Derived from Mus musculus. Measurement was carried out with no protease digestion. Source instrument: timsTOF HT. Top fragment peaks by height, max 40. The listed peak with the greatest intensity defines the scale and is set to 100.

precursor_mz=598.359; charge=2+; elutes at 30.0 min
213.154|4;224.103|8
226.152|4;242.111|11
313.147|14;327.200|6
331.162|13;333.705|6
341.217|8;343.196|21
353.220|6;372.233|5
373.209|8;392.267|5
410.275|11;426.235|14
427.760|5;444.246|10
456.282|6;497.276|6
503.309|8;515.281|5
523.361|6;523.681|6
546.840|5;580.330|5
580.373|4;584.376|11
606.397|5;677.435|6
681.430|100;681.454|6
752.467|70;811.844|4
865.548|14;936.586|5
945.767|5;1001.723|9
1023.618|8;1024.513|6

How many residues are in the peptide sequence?
13 amino acid residues.

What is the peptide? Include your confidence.
ATSALAPKIGPLG - 99%

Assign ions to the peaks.
343.196 y4
456.282 y5
584.376 y6
681.430 y7
341.217 y7++
752.467 y8
865.548 y9
936.586 y10
1023.618 y11
331.162 b4
444.246 b5
515.281 b6
503.309 y11-H2O++
242.111 b3-H2O
313.147 b4-H2O
426.235 b5-H2O
497.276 b6-H2O
353.220 int(ALAP)
373.209 int(TSAL)
410.275 int(LAPK)
606.397 int(PKIGPL)

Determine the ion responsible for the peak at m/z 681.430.
The peak at m/z 681.430 is the ion y7, which here means the last 7 residues (PKIGPLG), charge 1+.

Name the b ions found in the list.
b4, b5 and b6.

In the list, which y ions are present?
y4, y5, y6, y7, y8, y9, y10 and y11.